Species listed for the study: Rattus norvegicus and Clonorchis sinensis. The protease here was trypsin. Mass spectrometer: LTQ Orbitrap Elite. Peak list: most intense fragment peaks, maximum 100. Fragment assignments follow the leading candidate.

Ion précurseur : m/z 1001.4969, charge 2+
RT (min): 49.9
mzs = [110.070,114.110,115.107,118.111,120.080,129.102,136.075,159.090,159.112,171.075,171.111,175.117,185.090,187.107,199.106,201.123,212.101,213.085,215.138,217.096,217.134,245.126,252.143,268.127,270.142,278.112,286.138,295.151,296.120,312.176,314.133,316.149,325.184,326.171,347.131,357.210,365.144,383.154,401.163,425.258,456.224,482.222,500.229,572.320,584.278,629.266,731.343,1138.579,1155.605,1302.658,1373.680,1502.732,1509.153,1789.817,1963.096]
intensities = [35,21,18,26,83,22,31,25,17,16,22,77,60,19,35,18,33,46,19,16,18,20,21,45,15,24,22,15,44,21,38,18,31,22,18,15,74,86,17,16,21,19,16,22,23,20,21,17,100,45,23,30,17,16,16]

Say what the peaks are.
175.117 is y1 +R, 312.176 is y2 +H, 425.258 is y3 +I, 572.320 is y4 +F, 1155.605 is y9, 1302.658 is y10 +F, 1373.680 is y11 +A, 1502.732 is y12 +E, 213.085 is b2 +DP, 314.133 is b3 +T, 401.163 is b4 +S, 500.229 is b5 +V, 629.266 is b6 +E, 295.151 is y2-NH3, 1138.579 is y9-NH3, 296.120 is b3-H2O, 383.154 is b4-H2O, 482.222 is b5-H2O, 185.090 is a2, 286.138 is a3, 159.112 is int SV-CO, 171.111 is int PT-CO, 187.107 is int SV, 199.106 is int PT, 212.101 is int PN, 217.134 is int FP-CO, 245.126 is int FP, 316.149 is int SVE, 325.184 is int PNL, 456.224 is int PNLM, 584.278 is int PNLMQ, 731.343 is int PNLMQF, 110.070 is immonium H, 120.080 is immonium F

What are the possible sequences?
DPTSVEAFPNLMQFIHR (99%)